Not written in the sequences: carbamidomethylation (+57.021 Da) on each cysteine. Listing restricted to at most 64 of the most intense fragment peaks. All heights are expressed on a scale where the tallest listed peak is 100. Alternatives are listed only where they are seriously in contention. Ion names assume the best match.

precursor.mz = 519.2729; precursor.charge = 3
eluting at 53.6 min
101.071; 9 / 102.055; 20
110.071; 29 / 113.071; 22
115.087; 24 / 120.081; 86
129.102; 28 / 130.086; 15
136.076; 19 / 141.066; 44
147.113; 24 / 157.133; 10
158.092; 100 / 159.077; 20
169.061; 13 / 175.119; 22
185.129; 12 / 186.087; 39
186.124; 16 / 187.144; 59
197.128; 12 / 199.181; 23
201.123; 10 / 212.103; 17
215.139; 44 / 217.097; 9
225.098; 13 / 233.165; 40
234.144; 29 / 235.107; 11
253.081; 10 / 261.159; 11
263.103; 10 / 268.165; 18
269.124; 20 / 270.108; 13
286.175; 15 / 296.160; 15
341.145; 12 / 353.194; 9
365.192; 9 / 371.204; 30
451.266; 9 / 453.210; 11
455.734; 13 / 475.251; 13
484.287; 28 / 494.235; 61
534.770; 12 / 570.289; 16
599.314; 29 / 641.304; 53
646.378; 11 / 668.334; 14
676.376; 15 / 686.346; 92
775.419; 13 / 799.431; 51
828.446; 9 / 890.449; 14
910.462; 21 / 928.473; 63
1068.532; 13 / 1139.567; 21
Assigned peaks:
m/z 147.11: y1 +K
m/z 234.14: y2 +S
m/z 371.20: y3 +H
m/z 484.29: y4 +L
m/z 599.31: y5 +D
m/z 686.35: y6 +S
m/z 799.43: y7 +L
m/z 928.47: y8 +E
m/z 186.09: b2 +NA
m/z 129.10: y1-H2O
m/z 130.09: y1-NH3
m/z 353.19: y3-H2O
m/z 668.33: y6-H2O
m/z 910.46: y8-H2O
m/z 455.73: y8-H2O^2
m/z 1068.53: y9-NH3
m/z 534.77: y9-NH3^2
m/z 1139.57: y10-NH3
m/z 570.29: y10-NH3^2
m/z 169.06: b2-NH3
m/z 269.12: b3-H2O
m/z 270.11: b3-NH3
m/z 158.09: a2
m/z 157.13: internal-LA-CO
m/z 185.13: internal-LA
m/z 187.14: internal-TL-CO
m/z 197.13: internal-TL-H2O
m/z 201.12: internal-LS
m/z 215.14: internal-TL
m/z 225.10: internal-HS
m/z 268.17: internal-ATL-H2O
m/z 286.18: internal-ATL
m/z 453.21: internal-SDLH
m/z 102.06: imm(E)
m/z 110.07: imm(H)
Putative peptide: NATLAR[+0.9840]ELSDLHSK 0.99
Chemical formula: C65H110N20O24
Mass error: -2.1 ppm
Share of listed intensity explained: 60%
Backbone bonds with an ion: 9 of 13
Measured neutral mass: 1554.797 Da

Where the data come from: Taxonomy: Homo sapiens. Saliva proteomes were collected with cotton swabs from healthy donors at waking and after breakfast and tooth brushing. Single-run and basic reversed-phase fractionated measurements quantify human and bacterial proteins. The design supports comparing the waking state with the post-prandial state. Sample details: material: saliva; clinical group: healthy; fraction: 6. Proteolysis: trypsin. MS/MS fragmentation: HCD.